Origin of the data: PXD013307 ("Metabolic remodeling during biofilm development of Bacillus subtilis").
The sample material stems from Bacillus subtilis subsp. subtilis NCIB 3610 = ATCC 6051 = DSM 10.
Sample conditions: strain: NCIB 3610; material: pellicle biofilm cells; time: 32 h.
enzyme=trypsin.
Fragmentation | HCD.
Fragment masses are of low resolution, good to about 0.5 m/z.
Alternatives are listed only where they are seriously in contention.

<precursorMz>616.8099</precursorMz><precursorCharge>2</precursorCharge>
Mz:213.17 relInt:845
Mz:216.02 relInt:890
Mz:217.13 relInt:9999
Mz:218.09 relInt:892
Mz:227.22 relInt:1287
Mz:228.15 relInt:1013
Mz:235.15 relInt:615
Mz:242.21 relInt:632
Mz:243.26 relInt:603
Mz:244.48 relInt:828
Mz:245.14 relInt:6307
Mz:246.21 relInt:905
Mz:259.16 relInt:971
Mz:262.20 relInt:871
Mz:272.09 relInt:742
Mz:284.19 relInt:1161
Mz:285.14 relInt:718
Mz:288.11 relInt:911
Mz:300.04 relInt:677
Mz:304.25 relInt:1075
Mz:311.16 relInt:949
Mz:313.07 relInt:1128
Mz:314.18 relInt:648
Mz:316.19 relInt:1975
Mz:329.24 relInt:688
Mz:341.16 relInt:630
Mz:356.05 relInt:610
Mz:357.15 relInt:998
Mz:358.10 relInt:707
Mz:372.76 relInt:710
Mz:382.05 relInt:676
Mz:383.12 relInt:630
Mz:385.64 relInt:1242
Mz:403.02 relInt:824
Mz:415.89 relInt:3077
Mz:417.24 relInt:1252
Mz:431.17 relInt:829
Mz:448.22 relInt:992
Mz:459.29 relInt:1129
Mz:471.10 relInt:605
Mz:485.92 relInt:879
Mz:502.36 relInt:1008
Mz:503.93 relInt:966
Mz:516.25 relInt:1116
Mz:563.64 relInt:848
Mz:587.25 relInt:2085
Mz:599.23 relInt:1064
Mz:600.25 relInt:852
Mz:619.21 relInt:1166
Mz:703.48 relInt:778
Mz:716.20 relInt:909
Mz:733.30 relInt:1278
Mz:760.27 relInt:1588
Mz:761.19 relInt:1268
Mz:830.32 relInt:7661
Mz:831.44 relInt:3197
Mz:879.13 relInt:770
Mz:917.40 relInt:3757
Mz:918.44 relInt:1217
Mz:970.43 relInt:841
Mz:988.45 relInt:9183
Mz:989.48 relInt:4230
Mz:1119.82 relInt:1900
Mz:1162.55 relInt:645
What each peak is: 262.20 y2; 448.22 y3; 733.30 y6; 830.32 y7; 415.89 y7(2+); 917.40 y8; 459.29 y8(2+); 988.45 y9; 245.14 b2; 316.19 b3; 431.17 y3-17; 970.43 y9-18; 217.13 a2; 288.11 a3; 587.25 a6; 831.44 y7+i; 918.44 y8+i; 989.48 y9+i
Potential peptides:
#1 LMASPDGLWSR | 99%
Calculated mass: 1231.6019 Da | Error: +2.7 ppm | Bonds covered: 6 of 10 | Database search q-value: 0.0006 | Source protein: Sporulation-killing factor biosynthesis protein SkfC (skfC, O31425) | Species: Bacillus subtilis | Observed mass: 1231.605 Da | Order not shown by the fragments: L1-M2, D6-L8, S10-R11